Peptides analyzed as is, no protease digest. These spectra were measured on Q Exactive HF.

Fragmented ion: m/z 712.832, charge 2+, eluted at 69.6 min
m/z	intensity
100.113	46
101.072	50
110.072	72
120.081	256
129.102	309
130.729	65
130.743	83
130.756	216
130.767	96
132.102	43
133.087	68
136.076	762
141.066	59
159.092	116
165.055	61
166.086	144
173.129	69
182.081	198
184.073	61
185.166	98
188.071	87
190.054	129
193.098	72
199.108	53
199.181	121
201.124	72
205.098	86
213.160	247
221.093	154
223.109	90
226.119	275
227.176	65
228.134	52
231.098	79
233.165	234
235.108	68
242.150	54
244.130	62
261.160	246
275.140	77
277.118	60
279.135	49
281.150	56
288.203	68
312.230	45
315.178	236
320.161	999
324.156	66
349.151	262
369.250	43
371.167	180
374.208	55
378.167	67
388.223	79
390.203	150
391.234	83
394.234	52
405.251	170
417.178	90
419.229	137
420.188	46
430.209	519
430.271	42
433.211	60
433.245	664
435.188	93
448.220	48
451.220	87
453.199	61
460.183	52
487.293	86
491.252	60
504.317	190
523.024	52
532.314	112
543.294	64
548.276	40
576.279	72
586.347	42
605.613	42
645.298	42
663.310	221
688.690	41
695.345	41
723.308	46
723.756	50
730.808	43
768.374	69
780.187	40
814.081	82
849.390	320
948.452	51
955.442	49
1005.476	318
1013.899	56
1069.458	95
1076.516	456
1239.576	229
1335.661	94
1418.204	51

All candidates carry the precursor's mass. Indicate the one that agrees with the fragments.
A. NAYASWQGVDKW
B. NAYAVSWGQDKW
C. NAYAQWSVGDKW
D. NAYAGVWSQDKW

It is D, NAYAGVWSQDKW. Matching the b and y ions to the spectrum gives 7 for A, 9 for B, 7 for C and 11 for D.

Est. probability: 0.99
Marked peaks: 205.098 [y1 +W] | 448.220 [y3 +DK] | 663.310 [y5 +SQ] | 948.452 [y7 +VW] | 1005.476 [y8 +G] | 1076.516 [y9 +A] | 1239.576 [y10 +Y] | 349.151 [b3 +NAY] | 420.188 [b4 +A] | 576.279 [b6 +GV] | 849.390 [b8 +WS] | 430.209 [y3-H2O] | 645.298 [y5-H2O] | 460.183 [b5-NH3] | 228.134 [internal-AGV] | 101.072 [Q immonium] | 136.076 [Y immonium] | 159.092 [W immonium]